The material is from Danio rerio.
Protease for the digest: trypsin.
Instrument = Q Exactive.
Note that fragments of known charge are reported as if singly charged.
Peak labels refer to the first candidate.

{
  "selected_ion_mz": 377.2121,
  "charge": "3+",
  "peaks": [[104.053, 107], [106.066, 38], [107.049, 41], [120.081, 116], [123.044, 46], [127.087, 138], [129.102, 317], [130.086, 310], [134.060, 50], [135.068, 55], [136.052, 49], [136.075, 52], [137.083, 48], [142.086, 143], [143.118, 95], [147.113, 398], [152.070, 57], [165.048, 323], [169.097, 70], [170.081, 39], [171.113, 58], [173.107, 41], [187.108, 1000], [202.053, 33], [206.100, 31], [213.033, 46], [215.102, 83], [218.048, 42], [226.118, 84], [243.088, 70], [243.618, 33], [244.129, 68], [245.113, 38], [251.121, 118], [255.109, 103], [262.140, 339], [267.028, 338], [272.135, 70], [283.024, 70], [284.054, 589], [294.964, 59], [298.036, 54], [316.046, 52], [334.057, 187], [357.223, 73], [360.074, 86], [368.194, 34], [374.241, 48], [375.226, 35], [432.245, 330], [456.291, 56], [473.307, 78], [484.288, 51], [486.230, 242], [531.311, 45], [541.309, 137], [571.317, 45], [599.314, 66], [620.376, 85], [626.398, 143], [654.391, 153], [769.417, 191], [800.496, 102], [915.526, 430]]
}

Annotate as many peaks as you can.
147.113 -> y1 +K, 262.140 -> y2 +D, 375.226 -> y3 +L, 432.245 -> y4 +G, 531.311 -> y5 +V, 800.496 -> y7 +RI, 915.526 -> y8 +D, 215.102 -> b2 +DV, 486.230 -> b4 +DR, 243.618 -> b4(2+), 599.314 -> b5 +I, 129.102 -> y1-H2O, 130.086 -> y1-NH3, 244.129 -> y2-H2O, 245.113 -> y2-NH3, 187.108 -> a2, 571.317 -> a5, 143.118 -> internal GL-CO, 171.113 -> internal GL, 272.135 -> internal DR, 484.288 -> internal VDRI

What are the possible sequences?
DVDRIVGLDK (prob. 99%)

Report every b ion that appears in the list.
b2, b4 and b5.

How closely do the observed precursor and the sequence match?
The m/z should be 377.2119 in theory, so the error is +0.5 ppm.